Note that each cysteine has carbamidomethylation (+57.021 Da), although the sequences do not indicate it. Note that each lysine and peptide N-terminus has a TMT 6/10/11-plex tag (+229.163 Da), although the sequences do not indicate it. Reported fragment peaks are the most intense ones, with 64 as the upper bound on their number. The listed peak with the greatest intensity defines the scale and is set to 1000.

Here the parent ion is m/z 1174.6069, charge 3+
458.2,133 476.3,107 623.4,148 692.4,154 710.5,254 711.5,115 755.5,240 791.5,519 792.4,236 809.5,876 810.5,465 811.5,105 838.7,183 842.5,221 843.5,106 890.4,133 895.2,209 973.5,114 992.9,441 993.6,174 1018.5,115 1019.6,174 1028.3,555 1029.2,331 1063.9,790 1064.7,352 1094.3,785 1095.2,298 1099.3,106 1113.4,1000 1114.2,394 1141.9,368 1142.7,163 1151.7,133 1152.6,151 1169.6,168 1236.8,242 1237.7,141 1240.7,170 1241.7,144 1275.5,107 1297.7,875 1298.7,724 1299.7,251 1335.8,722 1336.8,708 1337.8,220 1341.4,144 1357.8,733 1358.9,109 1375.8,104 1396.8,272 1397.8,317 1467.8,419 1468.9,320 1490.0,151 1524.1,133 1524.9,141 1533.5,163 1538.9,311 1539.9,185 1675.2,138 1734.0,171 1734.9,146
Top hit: FVFSVPQMAVPEGDLHAAVGAPVMSPLSPGER
ID confidence: 99%
PTMs: only the fixed ones
Molecular formula: C156[13C]4H250N39[15N]O45S2
Mass error: -1.7 ppm
Bonds covered: 18 of 31
From protein: Protein AHNAK2 (AHNAK2, Q8IVF2)
Protein's organism: Homo sapiens
Peak labels: 458.2 = y(4) | 755.5 = y(7) | 842.5 = y(8) | 973.5 = y(9) | 1169.6 = y(11) | 1240.7 = y(12) | 1297.7 = y(13) | 1396.8 = y(14) | 1467.8 = y(15) | 1538.9 = y(16) | 838.7 = y(17)^2 | 895.2 = y(18)^2 | 1094.3 = y(22)^2 | 476.3 = b(2) | 623.4 = b(3) | 710.5 = b(4) | 809.5 = b(5) | 1236.8 = b(9) | 1335.8 = b(10) | 1734.0 = b(14) | 992.9 = b(16)^2 | 1028.3 = b(17)^2 | 1063.9 = b(18)^2 | 1113.4 = b(19)^2 | 1141.9 = b(20)^2 | 1275.5 = b(23)^2 | 1151.7 = y(11)-18 | 1152.6 = y(11)-17 | 692.4 = b(4)-18 | 791.5 = b(5)-18 | 1524.1 = y(30)^2 or b(28)-18^2 | 711.5 = b(4)+i | 792.4 = b(5)-18+i | 810.5 = b(5)+i | 843.5 = y(8)+i | 1237.7 = b(9)+i | 1241.7 = y(12)+i | 1298.7 = y(13)+i | 1336.8 = b(10)+i | 1468.9 = y(15)+i | 1539.9 = y(16)+i | 1734.9 = b(14)+i

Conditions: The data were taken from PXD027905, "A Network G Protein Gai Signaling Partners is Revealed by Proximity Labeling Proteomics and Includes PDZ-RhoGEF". The specimen is from Homo sapiens. Proteolysis: trypsin. The mass spectrometer used was Orbitrap Fusion, with CID as the fragmentation method. Fragments were measured at unit resolution, so match them within 0.5 m/z.